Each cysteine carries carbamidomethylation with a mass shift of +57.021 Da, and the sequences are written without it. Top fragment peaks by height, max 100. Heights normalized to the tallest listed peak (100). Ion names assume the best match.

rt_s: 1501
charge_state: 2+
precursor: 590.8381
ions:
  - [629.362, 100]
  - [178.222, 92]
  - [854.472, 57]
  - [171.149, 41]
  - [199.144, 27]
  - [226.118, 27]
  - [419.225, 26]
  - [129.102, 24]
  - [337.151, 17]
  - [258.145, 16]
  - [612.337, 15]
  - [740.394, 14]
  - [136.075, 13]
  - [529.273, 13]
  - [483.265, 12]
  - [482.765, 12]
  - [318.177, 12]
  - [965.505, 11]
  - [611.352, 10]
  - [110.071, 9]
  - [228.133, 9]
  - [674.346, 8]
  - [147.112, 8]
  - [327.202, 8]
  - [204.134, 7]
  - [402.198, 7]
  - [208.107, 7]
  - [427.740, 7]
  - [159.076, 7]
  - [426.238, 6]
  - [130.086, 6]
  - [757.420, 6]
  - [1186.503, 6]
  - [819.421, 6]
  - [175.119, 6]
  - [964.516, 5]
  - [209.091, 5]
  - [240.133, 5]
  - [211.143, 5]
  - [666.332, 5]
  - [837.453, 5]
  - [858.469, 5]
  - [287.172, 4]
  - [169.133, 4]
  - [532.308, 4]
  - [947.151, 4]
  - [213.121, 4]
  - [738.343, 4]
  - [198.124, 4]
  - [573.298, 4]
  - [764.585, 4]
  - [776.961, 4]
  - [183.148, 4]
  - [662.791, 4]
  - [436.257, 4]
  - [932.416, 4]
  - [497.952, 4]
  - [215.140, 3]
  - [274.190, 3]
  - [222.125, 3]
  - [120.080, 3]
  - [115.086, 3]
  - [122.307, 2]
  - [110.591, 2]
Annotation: 147.112 -> y1 | 204.134 -> y2 | 318.177 -> y3 | 419.225 -> y4 | 532.308 -> y5 | 629.362 -> y6 | 757.420 -> y7 | 854.472 -> y8 | 427.740 -> y8²⁺ | 199.144 -> b2 | 327.202 -> b3 | 129.102 -> y1-H2O | 130.086 -> y1-NH3 | 402.198 -> y4-NH3 | 258.145 -> y5-NH3²⁺ | 611.352 -> y6-H2O | 612.337 -> y6-NH3 | 740.394 -> y7-NH3 | 837.453 -> y8-NH3 | 964.516 -> y9-H2O | 965.505 -> y9-NH3 | 482.765 -> y9-H2O²⁺ | 171.149 -> a2 | 183.148 -> int PL-CO | 198.124 -> int QP-CO | 211.143 -> int PL | 215.140 -> int LT | 226.118 -> int QP | 228.133 -> int VQ | 426.238 -> int PLTN | 436.257 -> int PQPL | 483.265 -> y9-H2O²⁺+i
Candidates, best first:
1) VVQPQPLTNGK [0.99]
PTMs: none
Precursor error: +0.4 ppm
Backbone bonds with an ion: 9 of 10
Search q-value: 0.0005
Neutral mass: 1179.662 Da
Termini: one end was not made by the enzyme
Order not shown by the fragments: none

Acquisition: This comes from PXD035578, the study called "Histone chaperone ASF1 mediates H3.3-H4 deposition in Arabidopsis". The analysed material came from Arabidopsis thaliana. The sample: strain: Col-0; method: IP-MS, 140 min gradient, Orbitrap. Peptides were produced with trypsin as the protease. For these spectra the fragmentation method was HCD.